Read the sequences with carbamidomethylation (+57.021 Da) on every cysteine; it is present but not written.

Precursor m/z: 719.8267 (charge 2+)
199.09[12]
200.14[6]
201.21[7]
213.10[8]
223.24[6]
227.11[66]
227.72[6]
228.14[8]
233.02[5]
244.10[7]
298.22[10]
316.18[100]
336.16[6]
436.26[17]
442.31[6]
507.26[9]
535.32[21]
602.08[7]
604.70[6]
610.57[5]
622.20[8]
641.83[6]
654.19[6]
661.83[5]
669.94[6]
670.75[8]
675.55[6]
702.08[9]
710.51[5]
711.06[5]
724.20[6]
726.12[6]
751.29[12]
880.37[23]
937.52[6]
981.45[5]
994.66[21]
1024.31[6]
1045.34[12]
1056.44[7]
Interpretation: AQVHVSEEGGEPEA
Estimated confidence: very high, 99%
Other contenders: -
Modified residues: none
Intensity explained: 49%
Bond coverage: 8 of 13
Protein match: Gelsolin (Gsn, P13020)
Protein's organism: Mus musculus
Measured neutral mass: 1437.639 Da
Ions assigned:
316.18: y(3)
436.26: b(4)
535.32: b(5)
622.20: b(6)
751.29: b(7)
880.37: b(8)
937.52: b(9)
994.66: b(10)
201.21: y(2)-H2O
298.22: y(3)-H2O
507.26: a(5)
711.06: p-H2O^2+

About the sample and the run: Material from Mus musculus was analysed. Sample conditions: material: oncogene-expressing (E1A, HRas G12V) mouse embryonic fibroblasts; genotype: Rnf144b knockdown (shRNA); medium: DMEM with 10% FBS. The enzyme used for digestion was trypsin. MS2 spectra: HCD, acquired on Orbitrap Eclipse. Fragment masses are of low resolution, good to about 0.5 m/z.